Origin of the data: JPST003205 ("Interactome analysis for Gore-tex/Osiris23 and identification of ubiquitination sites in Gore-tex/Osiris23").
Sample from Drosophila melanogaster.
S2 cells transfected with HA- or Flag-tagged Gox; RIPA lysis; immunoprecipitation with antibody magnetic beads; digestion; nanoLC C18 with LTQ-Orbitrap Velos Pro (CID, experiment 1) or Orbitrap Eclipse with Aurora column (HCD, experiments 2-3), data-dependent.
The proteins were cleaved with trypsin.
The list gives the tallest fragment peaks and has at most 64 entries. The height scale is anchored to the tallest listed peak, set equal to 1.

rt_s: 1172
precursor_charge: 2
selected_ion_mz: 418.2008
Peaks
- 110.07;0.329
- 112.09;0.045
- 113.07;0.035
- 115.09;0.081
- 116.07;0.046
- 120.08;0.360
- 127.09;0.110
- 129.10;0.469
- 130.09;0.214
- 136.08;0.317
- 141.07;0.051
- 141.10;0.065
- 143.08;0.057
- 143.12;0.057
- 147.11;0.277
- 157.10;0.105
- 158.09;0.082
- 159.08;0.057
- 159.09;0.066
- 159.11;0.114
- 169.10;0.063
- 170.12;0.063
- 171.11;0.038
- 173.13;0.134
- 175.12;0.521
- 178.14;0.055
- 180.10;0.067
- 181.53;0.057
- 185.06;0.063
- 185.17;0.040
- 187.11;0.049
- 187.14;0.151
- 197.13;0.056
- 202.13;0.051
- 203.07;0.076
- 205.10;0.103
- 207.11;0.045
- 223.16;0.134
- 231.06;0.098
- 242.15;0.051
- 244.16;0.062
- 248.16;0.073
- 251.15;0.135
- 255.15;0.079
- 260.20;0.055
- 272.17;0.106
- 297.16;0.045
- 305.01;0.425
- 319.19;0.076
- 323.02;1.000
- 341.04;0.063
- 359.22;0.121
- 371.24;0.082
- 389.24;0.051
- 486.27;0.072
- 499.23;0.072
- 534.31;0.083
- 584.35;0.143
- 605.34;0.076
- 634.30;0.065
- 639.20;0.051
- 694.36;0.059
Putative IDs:
1. DDAYVPR | 0.98
PTMs: none | Molecular formula: C36H54N10O13 | Intensity explained: 20% | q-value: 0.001 | Protein match: Uncharacterized protein, isoform B (Abhd18, Q8IQI5) | Organism: Drosophila melanogaster | Measured neutral mass: 834.387 Da
Peak identities: 175.12 y1 | 136.08 immonium Y | 272.17 y2 | 231.06 b2 | 534.31 y4 | 158.09 y1-NH3 | 371.24 y3 | 255.15 y2-NH3 | 605.34 y5 | 203.07 a2 | 112.09 immonium R-NH3